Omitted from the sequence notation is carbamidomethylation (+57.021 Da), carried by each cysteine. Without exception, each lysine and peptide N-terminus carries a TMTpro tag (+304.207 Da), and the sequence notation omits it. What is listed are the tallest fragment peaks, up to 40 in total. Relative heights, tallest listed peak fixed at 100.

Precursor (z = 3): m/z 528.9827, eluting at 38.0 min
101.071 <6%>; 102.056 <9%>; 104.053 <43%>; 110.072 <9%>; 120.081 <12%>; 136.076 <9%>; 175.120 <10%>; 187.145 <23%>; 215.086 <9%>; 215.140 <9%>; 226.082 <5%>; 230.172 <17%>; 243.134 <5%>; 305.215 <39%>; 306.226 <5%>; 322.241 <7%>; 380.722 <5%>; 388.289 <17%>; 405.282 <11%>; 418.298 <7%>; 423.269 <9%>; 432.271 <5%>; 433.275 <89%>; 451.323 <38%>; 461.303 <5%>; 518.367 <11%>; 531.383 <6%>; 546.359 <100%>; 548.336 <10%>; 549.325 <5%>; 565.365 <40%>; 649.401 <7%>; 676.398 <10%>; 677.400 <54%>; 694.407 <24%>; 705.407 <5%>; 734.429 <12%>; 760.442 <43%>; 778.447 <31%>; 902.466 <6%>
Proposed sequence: QLMTLENK
Certainty: 99%
Other contenders: nothing close
Mods: only the fixed ones | Mass error: +3.8 ppm | Matched intensity: 78% | Bond coverage: 7 of 7 | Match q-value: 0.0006 | Protein match: Serine/threonine-protein kinase TAO1 (Taok1, Q5F2E8) | Position in protein: 477-484 | Order not fixed by the main ion series: none
Assigned peaks:
m/z 546.36: b2
m/z 433.28: b1
m/z 677.40: b3
m/z 104.05: M immonium
m/z 760.44: b4-H2O
m/z 565.37: y2
m/z 305.22: cleaved tag
m/z 451.32: y1
m/z 778.45: b4
m/z 694.41: y3
m/z 187.15: internal TL-CO
m/z 405.28: a1
m/z 518.37: a2
m/z 676.40: y3-H2O
m/z 548.34: y2-NH3
m/z 215.14: internal TL
m/z 102.06: E immonium
m/z 649.40: a3
m/z 101.07: Q immonium
m/z 243.13: internal LE

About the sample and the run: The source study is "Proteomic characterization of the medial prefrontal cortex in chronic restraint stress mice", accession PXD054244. Species of origin: Mus musculus. Sample details: material: medial prefrontal cortex. Proteins were subjected to digestion with trypsin. Source instrument: Orbitrap Fusion Lumos.